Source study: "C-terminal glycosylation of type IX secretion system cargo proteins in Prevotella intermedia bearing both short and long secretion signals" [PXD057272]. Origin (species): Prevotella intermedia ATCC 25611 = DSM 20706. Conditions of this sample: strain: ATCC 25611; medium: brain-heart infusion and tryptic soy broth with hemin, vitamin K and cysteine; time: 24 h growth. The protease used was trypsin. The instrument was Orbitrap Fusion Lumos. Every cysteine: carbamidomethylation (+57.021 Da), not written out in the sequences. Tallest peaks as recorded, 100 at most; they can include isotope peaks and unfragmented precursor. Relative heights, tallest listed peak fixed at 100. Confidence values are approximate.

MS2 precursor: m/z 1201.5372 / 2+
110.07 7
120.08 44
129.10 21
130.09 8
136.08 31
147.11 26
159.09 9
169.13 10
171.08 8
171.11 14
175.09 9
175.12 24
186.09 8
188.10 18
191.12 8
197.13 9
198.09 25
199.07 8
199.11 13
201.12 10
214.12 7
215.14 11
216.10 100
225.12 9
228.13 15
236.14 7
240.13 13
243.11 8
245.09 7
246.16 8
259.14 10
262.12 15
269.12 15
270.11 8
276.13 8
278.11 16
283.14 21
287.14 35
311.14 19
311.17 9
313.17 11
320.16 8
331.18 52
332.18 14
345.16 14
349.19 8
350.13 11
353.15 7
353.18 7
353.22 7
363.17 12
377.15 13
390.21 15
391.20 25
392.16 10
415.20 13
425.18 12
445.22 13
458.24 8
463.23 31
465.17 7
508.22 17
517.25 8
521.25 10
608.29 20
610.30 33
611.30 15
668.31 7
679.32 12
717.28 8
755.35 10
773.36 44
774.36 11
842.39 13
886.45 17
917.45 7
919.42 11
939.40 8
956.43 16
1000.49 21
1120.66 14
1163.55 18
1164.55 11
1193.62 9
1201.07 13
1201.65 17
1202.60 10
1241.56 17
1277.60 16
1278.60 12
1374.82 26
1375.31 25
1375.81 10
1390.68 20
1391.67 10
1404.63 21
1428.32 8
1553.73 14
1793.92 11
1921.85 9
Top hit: NTAFNDGEYLNYNLYFNW(ox)K
Reliability: highly likely, 90%
Modifications: oxidation on W18
Chemical formula: C112H148N26O34
Theoretical neutral mass: 2401.0651 Da
Error: -2.2 ppm
Matched intensity: 57%
Precursor neutral mass: 2401.060 Da
Stretches of unproven order: N1-T2, F4-Y9
Fragment assignments:
F immonium	120.08
y1-H2O	129.10
y1-NH3	130.09
Y immonium	136.08
y1	147.11
W immonium	159.09
a2	188.10
b2-H2O	198.09
b2-NH3	199.07
b2	216.10
LN internal	228.13
a3	259.14
FN internal	262.12
b3-H2O	269.12
b3-NH3	270.11
NY internal	278.11
YF-CO internal	283.14
b3	287.14
YF internal	311.14
TAF internal	320.16
y2-H2O	331.18
y2-H2O isotope	332.18
y2	349.19
GEY internal	350.13
FND internal	377.15
YLN internal	391.20
NYN internal	392.16
YFN internal	425.18
y3-H2O	445.22
y3	463.23
y4	610.30
y4 isotope	611.30
y5	773.36
y5 isotope	774.36
y6	886.45
y7	1000.49
y8	1163.55
y8 isotope	1164.55
y9	1277.60
y9 isotope	1278.60
y10	1390.68
b16-H2O	1921.85